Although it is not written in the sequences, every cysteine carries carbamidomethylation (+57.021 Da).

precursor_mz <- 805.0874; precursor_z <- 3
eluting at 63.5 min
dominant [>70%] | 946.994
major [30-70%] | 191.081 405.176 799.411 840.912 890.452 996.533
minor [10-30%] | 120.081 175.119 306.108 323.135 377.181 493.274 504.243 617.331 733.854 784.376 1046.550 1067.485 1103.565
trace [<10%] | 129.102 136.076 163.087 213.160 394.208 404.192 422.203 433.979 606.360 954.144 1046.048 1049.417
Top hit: KGDVVIVLTGWRPGSGFTNTMR, carrying a sodium ion in place of a proton (+21.982 Da) at an undetermined site (confidence 40%) / other (confidence 60%)
Assignments: 120.081 (immonium F), 175.119 (y1+), 213.160 (int(VI)), 306.108 (b3-NH3+), 323.135 (b3+), 394.208 (a4+), 404.192 (b4-H2O+), 405.176 (b4-NH3+), 422.203 (b4+), 504.243 (b5-NH3+), 617.331 (b6-NH3+), 733.854 (y13++), 784.376 (y14++), 799.411 (prec-NH3+++), 840.912 (y15++), 890.452 (y16++), 946.994 (b18++), 996.533 (y18++), 1046.048 (y19++), 1046.550 (y19++ isotope), 1067.485 (y10+)

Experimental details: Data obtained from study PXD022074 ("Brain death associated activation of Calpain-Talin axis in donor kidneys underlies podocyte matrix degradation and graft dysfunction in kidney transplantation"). This sample is of Homo sapiens origin. Recorded for this sample: run type: fraction series; material: kidney cortex biopsy, pooled; fraction: gel slice 12. Proteins were cut into peptides with trypsin. Analysis was carried out on Q Exactive HF.